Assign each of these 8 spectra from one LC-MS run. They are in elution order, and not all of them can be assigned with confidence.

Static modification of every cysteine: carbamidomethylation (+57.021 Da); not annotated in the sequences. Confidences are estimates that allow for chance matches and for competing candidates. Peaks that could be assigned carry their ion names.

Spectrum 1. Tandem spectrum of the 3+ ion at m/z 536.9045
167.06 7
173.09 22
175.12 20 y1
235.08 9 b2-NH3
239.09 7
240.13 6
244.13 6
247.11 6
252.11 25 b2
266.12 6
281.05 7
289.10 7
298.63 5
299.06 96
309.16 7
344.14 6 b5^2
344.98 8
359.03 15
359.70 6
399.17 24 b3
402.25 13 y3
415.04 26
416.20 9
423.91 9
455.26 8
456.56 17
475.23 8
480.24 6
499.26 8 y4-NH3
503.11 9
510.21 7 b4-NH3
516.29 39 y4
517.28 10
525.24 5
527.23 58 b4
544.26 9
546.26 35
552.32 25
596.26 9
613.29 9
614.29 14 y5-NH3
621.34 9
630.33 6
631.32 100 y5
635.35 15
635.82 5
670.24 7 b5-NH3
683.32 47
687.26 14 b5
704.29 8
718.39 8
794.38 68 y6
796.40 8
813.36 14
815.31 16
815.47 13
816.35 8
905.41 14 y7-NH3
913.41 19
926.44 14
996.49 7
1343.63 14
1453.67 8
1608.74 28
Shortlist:
* NHFQCQYN[Deamidated]NNIR (98%)
Molecular formula: C67H97N23O22S | Backbone bonds with an ion: 9 of 11 | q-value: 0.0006 | Residues whose order the peaks leave open: N1-H2, N10-I11

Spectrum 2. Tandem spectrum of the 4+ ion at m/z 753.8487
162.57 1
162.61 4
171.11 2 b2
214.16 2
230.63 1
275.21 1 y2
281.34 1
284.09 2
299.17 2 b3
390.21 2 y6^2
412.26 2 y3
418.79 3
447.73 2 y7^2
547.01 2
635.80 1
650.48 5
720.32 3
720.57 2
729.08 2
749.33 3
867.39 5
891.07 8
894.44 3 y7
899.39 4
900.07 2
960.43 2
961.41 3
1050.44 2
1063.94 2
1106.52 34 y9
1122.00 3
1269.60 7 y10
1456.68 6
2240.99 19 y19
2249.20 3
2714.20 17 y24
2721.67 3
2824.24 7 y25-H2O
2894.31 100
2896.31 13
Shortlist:
* LGQN[Deamidated]GSTISNSHAQAFEYPDDTHEHKK (80%)
* LGQNGSTISN[Deamidated]SHAQAFEYPDDTHEHKK (5%)
* something else (15%)

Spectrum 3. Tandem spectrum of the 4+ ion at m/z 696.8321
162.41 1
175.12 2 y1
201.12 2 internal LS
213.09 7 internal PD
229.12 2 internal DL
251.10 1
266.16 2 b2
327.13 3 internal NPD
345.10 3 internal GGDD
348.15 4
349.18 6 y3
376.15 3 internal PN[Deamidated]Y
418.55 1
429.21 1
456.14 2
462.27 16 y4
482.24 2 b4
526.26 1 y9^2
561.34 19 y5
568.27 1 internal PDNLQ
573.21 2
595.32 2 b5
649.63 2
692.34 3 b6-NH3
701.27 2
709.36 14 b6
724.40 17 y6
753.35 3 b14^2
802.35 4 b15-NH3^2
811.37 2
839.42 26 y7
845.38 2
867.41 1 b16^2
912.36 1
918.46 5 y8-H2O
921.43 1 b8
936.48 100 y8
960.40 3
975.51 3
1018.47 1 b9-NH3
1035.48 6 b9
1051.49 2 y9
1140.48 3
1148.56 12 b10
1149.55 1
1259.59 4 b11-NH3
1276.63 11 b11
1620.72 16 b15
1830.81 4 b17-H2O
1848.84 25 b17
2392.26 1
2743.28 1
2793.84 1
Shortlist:
* HKTDLNPDNLQGGDDLDPN[Deamidated]YVLSSR (90%)
Molecular formula: C117H182N34O45 | Backbone bonds with an ion: 18 of 24 | Residues whose order the peaks leave open: H1-K2, T3-D4, P7-D8, G12-D14

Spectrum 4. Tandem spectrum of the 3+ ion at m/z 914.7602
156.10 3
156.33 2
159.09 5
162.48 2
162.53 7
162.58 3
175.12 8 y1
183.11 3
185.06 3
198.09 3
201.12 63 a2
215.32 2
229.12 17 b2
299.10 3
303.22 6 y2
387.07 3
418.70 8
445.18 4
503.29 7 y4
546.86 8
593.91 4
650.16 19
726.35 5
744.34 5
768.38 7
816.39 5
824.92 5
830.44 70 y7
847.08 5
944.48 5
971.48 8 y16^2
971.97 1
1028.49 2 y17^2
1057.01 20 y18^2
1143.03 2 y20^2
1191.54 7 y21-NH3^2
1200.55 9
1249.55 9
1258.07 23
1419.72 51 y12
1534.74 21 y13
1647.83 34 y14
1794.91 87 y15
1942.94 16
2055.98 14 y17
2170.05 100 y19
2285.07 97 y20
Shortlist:
* DIDNN[Deamidated]GGNFFLDFENAKPTEAEKR (85%)
* something else (15%)
Molecular formula: C119H176N32O43 | Backbone bonds with an ion: 14 of 23 | Residues whose order the peaks leave open: D1-I2, D3-N4, F13-K17, P18-E20, A21-E22

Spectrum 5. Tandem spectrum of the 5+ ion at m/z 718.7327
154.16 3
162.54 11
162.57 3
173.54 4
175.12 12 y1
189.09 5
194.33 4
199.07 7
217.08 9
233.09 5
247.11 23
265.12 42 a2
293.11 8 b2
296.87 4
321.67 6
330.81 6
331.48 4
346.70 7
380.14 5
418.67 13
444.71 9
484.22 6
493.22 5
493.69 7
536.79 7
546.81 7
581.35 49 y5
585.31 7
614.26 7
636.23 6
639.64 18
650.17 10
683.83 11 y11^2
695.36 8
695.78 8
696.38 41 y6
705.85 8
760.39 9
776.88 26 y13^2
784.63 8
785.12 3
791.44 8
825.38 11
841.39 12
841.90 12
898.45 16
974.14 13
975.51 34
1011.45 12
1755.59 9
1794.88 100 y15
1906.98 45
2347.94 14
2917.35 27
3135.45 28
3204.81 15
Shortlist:
* EYYSEADASHCIQQILESVHHCHVN[Deamidated]GIVHR (90%)
Molecular formula: C153H229N47O50S2 | Backbone bonds with an ion: 7 of 29 | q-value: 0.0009 | Residues whose order the peaks leave open: E1-Y2, Y3-I15, L16-E17, S18-V19, H20-V24, G26-H29

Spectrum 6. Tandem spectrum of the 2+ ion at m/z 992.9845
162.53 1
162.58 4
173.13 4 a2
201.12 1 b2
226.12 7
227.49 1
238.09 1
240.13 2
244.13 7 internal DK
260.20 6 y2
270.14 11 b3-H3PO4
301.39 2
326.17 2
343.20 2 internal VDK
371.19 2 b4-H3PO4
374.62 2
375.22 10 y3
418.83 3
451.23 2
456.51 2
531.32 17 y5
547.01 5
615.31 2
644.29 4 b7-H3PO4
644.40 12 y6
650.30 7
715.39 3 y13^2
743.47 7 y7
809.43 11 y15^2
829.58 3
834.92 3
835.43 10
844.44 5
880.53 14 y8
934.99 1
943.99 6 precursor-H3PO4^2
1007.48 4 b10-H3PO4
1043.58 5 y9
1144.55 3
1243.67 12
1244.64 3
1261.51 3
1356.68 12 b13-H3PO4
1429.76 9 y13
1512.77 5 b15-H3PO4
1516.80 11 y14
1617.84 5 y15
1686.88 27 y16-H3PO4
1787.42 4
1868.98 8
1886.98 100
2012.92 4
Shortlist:
* SLS[Phospho]TSGESLYHVLGVDKL (95%)
Molecular formula: C84H138N21O32P | Backbone bonds with an ion: 11 of 17 | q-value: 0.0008 | Specificity: one end was not made by the enzyme | Residues whose order the peaks leave open: S1-L2, G6-L9, G14-V15, K17-L18

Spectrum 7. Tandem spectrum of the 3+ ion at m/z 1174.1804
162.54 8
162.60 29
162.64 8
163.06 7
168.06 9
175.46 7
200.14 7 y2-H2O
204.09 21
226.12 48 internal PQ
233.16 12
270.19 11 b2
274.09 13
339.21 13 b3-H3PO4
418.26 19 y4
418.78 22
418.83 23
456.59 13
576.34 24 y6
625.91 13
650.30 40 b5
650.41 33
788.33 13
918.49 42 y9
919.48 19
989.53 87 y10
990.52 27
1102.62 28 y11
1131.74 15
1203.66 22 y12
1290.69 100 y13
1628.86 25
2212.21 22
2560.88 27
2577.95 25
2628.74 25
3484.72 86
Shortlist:
* RLS[Phospho]NVSS[Phospho]SGSINM[Oxidation]TDS[Phospho]PQLSTLADQVSASLAK (30%)
* RLS[Phospho]NVS[Phospho]SSGSINM[Oxidation]TDS[Phospho]PQLSTLADQVSASLAK (25%)
* RLS[Phospho]NVSS[Phospho]SGS[Phospho]INM[Oxidation]TDSPQLSTLADQVSASLAK (5%)
* RLS[Phospho]NVSS[Phospho]S[Phospho]GSINM[Oxidation]TDSPQLSTLADQVSASLAK (5%)
* something else (35%)
Too few site-determining ions to place the modification firmly.

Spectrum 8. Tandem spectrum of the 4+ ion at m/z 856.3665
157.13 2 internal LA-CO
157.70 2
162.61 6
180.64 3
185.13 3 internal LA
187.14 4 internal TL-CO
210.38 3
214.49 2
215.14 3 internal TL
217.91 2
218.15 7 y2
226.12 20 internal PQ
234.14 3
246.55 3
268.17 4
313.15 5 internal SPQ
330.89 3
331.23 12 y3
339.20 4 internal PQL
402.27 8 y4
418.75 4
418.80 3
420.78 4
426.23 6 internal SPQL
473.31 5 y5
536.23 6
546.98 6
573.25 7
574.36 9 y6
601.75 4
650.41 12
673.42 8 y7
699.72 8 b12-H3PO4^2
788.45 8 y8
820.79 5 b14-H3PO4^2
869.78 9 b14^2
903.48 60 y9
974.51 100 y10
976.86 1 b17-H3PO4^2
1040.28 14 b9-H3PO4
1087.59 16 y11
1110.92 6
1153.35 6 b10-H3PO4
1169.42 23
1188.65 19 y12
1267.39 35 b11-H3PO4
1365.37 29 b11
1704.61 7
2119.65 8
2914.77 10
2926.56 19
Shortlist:
* HS[Phospho]HMS[Phospho]SS[Phospho]GSINMLESPQLATLADDVTAALAK (10%)
* HS[Phospho]HMS[Phospho]S[Phospho]SGSINMLESPQLATLADDVTAALAK (10%)
* HS[Phospho]HMS[Phospho]SSGS[Phospho]INMLESPQLATLADDVTAALAK (10%)
* HS[Phospho]HMSS[Phospho]S[Phospho]GSINMLESPQLATLADDVTAALAK (10%)
* something else (60%)
Too few site-determining ions to place the modification firmly.

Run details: Sample from Carassius carassius. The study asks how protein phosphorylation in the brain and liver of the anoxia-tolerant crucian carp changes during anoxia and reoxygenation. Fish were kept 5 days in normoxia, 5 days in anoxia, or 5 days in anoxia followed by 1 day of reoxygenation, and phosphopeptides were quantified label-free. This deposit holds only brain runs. Recorded for this sample: material: brain; extract: phosphopeptides (TiO2 enrichment). The proteins were cleaved with trypsin. The peptides were measured on Q Exactive.